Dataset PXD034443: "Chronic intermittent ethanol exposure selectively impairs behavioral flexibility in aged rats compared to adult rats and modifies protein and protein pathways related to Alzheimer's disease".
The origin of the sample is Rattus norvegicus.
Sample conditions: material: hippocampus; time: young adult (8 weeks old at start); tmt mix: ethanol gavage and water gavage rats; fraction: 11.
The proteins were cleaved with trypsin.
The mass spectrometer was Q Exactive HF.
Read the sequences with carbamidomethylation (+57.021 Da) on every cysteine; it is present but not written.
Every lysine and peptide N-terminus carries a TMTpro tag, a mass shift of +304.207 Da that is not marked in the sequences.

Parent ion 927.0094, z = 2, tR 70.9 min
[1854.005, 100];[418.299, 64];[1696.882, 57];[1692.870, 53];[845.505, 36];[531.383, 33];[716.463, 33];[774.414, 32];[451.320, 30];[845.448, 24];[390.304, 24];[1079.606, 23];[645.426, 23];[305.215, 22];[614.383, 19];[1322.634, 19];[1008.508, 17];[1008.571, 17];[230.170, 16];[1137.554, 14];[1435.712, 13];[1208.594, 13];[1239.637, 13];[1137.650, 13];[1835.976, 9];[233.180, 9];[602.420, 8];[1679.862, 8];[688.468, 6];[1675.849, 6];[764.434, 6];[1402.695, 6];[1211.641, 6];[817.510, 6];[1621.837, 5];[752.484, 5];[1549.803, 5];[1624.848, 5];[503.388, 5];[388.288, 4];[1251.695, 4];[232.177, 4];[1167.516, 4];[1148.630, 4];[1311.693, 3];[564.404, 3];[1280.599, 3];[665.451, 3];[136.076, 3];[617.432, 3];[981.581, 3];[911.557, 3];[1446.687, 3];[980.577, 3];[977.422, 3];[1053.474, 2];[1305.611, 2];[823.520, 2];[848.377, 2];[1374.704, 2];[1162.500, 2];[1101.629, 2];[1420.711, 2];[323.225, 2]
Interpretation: LINAEYACYK
Confidence: very strong
PTMs: only the fixed ones; Formula: C72[13C]14H135N15[15N]4O23S; Precursor error: -0.4 ppm; Share of listed intensity explained: 59%; Cleavages seen: 9 of 9; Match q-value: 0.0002; Source protein: Rap1 GTPase-activating protein (Rap1gap, A0A8I5ZN32); Position in protein: 433-442; Precursor neutral mass: 1852.004 Da
Labelled peaks:
ion	m/z
y1	451.32
y2	614.38
y3	774.41
y4	845.45
y5	1008.51
y6	1137.55
y7	1208.59
y8	1322.63
y9	1435.71
b1	418.30
b2	531.38
b3	645.43
b4	716.46
b5	845.51
b6	1008.57
b7	1079.61
b8	1239.64
b9	1402.70
y8-NH3	1305.61
a1	390.30
a2	503.39
a3	617.43
a4	688.47
a5	817.51
a6	980.58
a8	1211.64
a9	1374.70
imm. Y	136.08
whole tag	305.22
a6 isotope	981.58